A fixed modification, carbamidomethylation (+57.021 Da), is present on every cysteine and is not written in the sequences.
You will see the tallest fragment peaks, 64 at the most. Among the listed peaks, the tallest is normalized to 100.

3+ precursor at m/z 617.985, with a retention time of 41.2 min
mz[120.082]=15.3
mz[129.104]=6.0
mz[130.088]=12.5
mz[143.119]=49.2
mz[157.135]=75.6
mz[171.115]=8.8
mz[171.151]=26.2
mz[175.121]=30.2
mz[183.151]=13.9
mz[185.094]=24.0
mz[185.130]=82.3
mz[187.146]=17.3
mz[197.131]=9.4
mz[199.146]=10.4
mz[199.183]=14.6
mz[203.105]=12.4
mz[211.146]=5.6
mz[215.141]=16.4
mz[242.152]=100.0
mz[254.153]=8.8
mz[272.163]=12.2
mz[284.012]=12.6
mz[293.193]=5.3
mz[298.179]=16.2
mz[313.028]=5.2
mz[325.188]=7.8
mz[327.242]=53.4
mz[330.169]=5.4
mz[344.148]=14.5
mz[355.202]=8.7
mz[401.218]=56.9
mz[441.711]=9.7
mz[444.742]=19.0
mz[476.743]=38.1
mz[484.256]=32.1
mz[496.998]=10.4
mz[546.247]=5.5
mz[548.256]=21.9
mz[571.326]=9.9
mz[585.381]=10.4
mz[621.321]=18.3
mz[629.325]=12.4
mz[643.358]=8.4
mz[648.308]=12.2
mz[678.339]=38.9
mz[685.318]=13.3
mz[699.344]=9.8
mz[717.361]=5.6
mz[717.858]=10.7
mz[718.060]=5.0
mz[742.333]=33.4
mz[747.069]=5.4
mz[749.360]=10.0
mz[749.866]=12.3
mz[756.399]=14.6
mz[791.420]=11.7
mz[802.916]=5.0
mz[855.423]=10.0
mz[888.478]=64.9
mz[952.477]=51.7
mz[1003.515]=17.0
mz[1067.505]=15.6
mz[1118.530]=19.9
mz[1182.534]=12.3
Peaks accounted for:
b3: 242.152
b2: 185.130
a2: 157.135
y8-CH4SO: 888.478
y3: 401.218
y8: 952.477
internal GI-CO: 143.119
y6-CH4SO: 678.339
y8(2+): 476.743
y6: 742.333
y4-CH4SO: 484.256
y1: 175.121
internal TT-H2O: 185.094
y4: 548.256
y10-CH4SO: 1118.530
y8-CH4SO(2+): 444.742
y5-CH4SO: 621.321
internal IT-CO: 187.146
internal IT: 215.141
y9: 1067.505
internal LDD: 344.148
internal PL-CO: 183.151
y5: 685.318
internal TT: 203.105
y10: 1182.534
y13(2+) 13C: 749.866
y11(2+): 648.308
internal GIT: 272.163
y7-CH4SO: 791.420
y7: 855.423
y13(2+): 749.360
internal IT-H2O: 197.131
internal GIT-H2O: 254.153
internal GI: 171.115
b14-H2O(2+): 717.361
internal PL: 211.146
internal TLD: 330.169
Leading candidate: LAGITTLDDPLGHM[+15.9949]PER, probability 0.99
Modified residues: oxidation on M14 | Formula: C79H130N22O27S | Calculated mass: 1850.9196 Da | Intensity explained: 75% | Bonds covered: 13 of 16 | Organism: Homo sapiens

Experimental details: Derived from Homo sapiens. Method used for fragmentation: HCD.